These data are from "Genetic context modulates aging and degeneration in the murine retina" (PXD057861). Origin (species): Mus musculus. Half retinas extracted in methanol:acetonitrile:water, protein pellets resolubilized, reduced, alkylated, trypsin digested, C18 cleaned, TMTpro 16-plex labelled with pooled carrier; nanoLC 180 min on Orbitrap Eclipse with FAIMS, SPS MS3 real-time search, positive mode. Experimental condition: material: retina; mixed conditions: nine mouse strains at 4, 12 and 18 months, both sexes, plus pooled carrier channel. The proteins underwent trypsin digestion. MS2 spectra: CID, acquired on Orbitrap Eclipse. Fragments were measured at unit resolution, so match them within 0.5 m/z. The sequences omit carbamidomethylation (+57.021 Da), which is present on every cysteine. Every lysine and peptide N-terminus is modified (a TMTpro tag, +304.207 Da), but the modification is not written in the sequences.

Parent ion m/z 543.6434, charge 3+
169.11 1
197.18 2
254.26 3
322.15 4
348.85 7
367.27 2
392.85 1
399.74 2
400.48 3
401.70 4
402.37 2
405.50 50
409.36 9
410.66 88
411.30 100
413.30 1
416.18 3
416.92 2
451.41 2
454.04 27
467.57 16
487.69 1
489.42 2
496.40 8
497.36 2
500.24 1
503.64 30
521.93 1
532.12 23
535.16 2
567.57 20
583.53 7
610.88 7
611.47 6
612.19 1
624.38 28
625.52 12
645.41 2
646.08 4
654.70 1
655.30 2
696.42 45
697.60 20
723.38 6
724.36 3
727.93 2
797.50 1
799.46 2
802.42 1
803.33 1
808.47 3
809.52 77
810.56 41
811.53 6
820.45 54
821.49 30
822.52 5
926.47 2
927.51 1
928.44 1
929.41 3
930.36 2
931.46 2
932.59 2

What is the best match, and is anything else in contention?
FMILPVGASSFR 99%

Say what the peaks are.
  322.15 y2
  405.50 b4²⁺
  409.36 y3
  410.66 y8²⁺
  454.04 b5²⁺
  467.57 y9²⁺
  496.40 y4
  497.36 y4 iso1
  503.64 b6²⁺
  532.12 b7²⁺
  567.57 b8²⁺ or y5
  583.53 b2
  610.88 b9²⁺
  624.38 y6
  625.52 y6 iso1
  645.41 b10-H2O²⁺
  696.42 b3
  697.60 b3 iso1
  723.38 y7
  724.36 y7 iso1
  809.52 b4
  810.56 b4 iso1
  820.45 y8
  821.49 y8 iso1